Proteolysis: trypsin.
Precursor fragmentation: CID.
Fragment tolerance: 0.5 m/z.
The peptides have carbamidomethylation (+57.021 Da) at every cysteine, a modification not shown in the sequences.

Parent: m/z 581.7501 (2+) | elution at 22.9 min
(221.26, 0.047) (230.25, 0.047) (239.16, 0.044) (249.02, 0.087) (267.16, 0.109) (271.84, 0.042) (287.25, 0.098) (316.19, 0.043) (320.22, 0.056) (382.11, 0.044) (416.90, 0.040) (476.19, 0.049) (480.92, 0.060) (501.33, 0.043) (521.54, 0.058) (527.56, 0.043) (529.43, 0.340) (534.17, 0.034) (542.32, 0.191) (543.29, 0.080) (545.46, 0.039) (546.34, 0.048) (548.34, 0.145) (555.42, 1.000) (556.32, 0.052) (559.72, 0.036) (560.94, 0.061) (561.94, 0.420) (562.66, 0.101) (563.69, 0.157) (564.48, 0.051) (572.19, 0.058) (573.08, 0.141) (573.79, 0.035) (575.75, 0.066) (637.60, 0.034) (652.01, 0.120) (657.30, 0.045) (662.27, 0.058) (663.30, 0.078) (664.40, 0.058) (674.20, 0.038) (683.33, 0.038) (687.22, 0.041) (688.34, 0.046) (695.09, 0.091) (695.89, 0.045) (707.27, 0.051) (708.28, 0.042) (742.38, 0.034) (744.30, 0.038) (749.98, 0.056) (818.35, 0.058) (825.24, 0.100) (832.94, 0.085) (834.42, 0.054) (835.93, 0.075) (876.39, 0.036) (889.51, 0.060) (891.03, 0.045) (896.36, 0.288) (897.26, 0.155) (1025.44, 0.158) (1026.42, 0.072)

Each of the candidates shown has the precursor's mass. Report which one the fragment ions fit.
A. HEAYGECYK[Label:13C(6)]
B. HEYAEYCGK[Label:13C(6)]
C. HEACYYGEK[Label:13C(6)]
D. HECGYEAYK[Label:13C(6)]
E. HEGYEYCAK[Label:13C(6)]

Chosen: A (HEAYGECYK[Label:13C(6)]). Ion matches (b and y): 9 for A, 5 for B, 4 for C, 4 for D and 3 for E.

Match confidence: almost certain
Ions assigned: 896.36 is y7, 1025.44 is y8, 897.26 is y7+i, 573.08 is precursor-H2O²⁺, 267.16 is b2, 825.24 is y6, 249.02 is b2-H2O, 1026.42 is y8+i, 662.27 is y5, 320.22 is b3-H2O, 476.19 is y3, 239.16 is a2, 316.19 is y2, 501.33 is b4, 687.22 is b6